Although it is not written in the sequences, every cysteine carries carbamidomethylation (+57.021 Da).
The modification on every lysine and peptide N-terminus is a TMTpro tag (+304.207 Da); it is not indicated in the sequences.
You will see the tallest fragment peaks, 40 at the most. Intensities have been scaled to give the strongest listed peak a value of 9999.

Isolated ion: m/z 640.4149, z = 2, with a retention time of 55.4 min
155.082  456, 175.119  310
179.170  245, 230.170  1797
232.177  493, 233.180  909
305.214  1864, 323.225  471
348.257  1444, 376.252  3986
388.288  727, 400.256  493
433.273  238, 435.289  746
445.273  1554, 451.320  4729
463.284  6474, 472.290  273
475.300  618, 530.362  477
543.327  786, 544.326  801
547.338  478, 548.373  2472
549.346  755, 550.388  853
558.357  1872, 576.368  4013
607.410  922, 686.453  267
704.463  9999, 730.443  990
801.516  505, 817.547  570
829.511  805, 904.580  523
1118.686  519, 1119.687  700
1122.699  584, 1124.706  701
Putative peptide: ASLPGVK
Est. probability: 99%
Formula: C46[13C]14H104N10[15N]4O15; Precursor mass error: -0.3 ppm; Explained intensity: 78%; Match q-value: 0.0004; Species: Mus musculus; Measured neutral mass: 1278.815 Da; Order not fixed by the main ion series: none
Matched peaks:
451.320	y1
550.388	y2
607.410	y3
704.463	y4
817.547	y5
904.580	y6
376.252	b1
463.284	b2
576.368	b3
730.443	b5
829.511	b6
686.453	y4-H2O
445.273	b2-H2O
558.357	b3-H2O
348.257	a1
435.289	a2
548.373	a3
801.516	a6
155.082	internal-PG
305.214	intact tag

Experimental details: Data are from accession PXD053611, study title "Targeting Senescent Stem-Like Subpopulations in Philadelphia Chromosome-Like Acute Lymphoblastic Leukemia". The sample is from Mus musculus. Sample details: run type: fraction series; material: leukemia cells from xenograft; health: CRLF2-rearranged Ph-like B-cell acute lymphoblastic leukemia; treatment: ruxolitinib in vivo; extract: TiO2 phosphopeptide enrichment; mixed channels: ruxolitinib 0, 3, 7, 28, 56 days in two xenograft models; fraction: 12. The sample was digested using trypsin. Note that the data were acquired on Q Exactive HF with HCD fragmentation.